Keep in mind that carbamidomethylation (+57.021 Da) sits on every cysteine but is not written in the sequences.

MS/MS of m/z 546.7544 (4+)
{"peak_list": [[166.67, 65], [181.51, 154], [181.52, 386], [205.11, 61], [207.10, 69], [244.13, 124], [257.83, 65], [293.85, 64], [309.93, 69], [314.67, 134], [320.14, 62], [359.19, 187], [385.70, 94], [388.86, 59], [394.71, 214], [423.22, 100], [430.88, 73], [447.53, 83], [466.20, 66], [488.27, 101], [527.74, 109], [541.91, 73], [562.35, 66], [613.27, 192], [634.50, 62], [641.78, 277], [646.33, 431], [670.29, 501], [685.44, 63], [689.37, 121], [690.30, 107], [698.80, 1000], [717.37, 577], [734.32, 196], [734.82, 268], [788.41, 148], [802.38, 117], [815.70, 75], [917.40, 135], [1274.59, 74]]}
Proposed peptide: RLSMTGAAGGGGGGHDSGGGGPSQR (prob. 90%)
Precursor error: -0.1 ppm | Bonds covered: 11 of 24 | Taxon: Chlamydomonas reinhardtii
Fragment assignments: 698.80 (y17 2+), 717.37 (b7), 670.29 (y16 2+), 646.33 (b6), 641.78 (y15 2+), 734.82 (y18 2+ isotope), 394.71 (b8 2+), 734.32 (y18 2+), 613.27 (y14 2+), 359.19 (b7 2+), 788.41 (b8), 917.40 (y10), 314.67 (b6-H2O 2+), 244.13 (y4 2+), 689.37 (a7), 802.38 (y9), 527.74 (y11 2+), 488.27 (b4), 423.22 (b9 2+), 385.70 (b8-H2O 2+), 466.20 (y17 3+)

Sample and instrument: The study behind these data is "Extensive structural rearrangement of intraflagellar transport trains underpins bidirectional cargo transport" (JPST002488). The biological source of the sample is Chlamydomonas reinhardtii. The sample: strain: CC-4422 (dhc1b-3, mt+); genotype: dhc1b-3 temperature-sensitive dynein-2 heavy chain mutant; material: cilia; treatment: 34 °C for 10 hours, in situ DSSO cross-linking; medium: Tris-acetate-phosphate (TAP); extract: DSSO cross-linked peptides, size exclusion chromatography fraction; fraction: SEC C4. The proteins were cleaved with trypsin. Instrument | Orbitrap Eclipse.